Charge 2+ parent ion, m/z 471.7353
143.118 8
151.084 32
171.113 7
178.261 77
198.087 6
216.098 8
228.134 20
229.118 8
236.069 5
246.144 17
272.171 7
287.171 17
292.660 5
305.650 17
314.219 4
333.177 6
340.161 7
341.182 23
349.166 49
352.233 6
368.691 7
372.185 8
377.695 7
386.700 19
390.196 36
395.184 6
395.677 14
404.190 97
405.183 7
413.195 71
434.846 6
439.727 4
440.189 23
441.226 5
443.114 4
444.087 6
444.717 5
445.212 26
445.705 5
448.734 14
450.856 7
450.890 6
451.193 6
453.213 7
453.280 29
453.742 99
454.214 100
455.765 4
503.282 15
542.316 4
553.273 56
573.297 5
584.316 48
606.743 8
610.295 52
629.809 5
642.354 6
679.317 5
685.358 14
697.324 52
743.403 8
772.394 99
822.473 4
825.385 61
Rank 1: HTSNLGSQV - 0.98
PTMs: none | Formula: C38H63N13O15 | Precursor error: -0.6 ppm | Matched intensity: 45% | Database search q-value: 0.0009 | Precursor neutral mass: 941.456 Da | Residues the ladder does not order: H1-N4
Assigned peaks:
246.144 → y2
333.177 → y3
390.196 → y4
503.282 → y5
440.189 → b4
553.273 → b5
610.295 → b6
305.650 → b6(2+)
697.324 → b7
349.166 → b7(2+)
825.385 → b8
413.195 → b8(2+)
228.134 → y2-18
229.118 → y2-17
372.185 → y4-18
679.317 → b7-18
340.161 → b7-18(2+)
404.190 → b8-18(2+)
143.118 → LG-28 internal
171.113 → LG internal
198.087 → SQ-18 internal
216.098 → SQ internal

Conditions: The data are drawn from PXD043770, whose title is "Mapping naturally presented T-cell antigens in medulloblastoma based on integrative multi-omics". Species of origin: Homo sapiens. Experimental condition: material: brain tumor tissue; clinical group: medulloblastoma; extract: HLA class I immunoprecipitation (W6/32). The peptides went into the measurement without being digested by a protease. Acquisition details: instrument Orbitrap Fusion Lumos, fragmentation CID.